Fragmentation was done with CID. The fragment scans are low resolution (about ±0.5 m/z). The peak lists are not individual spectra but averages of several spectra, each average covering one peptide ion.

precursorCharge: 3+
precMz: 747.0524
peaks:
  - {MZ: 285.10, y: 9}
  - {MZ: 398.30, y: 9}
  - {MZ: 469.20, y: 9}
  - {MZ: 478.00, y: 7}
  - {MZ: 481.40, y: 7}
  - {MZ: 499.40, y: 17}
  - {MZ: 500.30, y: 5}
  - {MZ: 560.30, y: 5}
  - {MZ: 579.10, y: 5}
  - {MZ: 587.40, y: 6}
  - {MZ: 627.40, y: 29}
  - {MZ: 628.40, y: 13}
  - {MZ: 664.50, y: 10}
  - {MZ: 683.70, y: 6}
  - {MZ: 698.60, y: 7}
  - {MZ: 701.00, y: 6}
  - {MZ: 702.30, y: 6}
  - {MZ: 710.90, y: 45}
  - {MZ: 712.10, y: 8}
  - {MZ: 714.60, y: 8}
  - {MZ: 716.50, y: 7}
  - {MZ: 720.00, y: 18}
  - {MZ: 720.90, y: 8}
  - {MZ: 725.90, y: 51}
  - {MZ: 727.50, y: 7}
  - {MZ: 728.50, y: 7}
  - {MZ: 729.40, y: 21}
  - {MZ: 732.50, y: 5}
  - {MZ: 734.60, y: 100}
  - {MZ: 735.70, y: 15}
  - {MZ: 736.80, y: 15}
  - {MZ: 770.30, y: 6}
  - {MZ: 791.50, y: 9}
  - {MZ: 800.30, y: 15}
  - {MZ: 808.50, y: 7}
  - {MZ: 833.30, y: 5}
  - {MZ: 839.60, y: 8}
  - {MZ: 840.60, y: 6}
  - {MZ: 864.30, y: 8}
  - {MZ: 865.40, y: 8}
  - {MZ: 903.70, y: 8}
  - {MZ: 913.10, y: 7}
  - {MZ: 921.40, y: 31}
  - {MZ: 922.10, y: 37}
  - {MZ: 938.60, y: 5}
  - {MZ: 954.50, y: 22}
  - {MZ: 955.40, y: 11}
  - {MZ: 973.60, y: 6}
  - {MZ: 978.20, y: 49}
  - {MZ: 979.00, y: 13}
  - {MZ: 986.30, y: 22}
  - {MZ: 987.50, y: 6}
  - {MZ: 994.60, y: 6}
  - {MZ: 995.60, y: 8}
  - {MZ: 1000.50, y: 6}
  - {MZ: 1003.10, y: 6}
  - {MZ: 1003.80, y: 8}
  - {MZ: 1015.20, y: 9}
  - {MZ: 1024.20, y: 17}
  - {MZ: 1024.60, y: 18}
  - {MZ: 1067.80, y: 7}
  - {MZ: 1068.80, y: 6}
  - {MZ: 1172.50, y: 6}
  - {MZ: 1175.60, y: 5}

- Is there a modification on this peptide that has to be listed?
  Yes (oxidation on M1).

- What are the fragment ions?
  y5 499.40 | y8 +LVK 839.60 | y9 +D 954.50 | y9(2+) 478.00 | y10 +I 1067.80 | y14(2+) 800.30 | y15(2+) +E 864.30 | y16(2+) +N 921.40 | y17(2+) +I 978.20 | b2 +M(ox)H 285.10 | b3 +I 398.30 | b6 +NEE 770.30 | b8 +TD 986.30 | b9 +W 1172.50 | b11(2+) +ID 701.00 | y5-H2O 481.40 | y6 or y11(2+) 627.40 | y5 isotope 500.30 | y9 isotope 955.40 | y10 isotope 1068.80

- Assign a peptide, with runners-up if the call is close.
  M(ox)HINEETDWIDLVKPALAK, probability 0.99

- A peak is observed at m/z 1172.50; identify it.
  m/z 1172.50 is b9: the first 9 residues (MHINEETDW), charge 1+.

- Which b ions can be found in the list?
  b2, b3, b6, b8, b9 and b11.

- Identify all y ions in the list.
  y5, y8, y9, y10, y14, y15, y16 and y17.

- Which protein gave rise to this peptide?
  ER membrane protein complex subunit 4 (SPCC1281.03c, O94520), residues 1 to 19.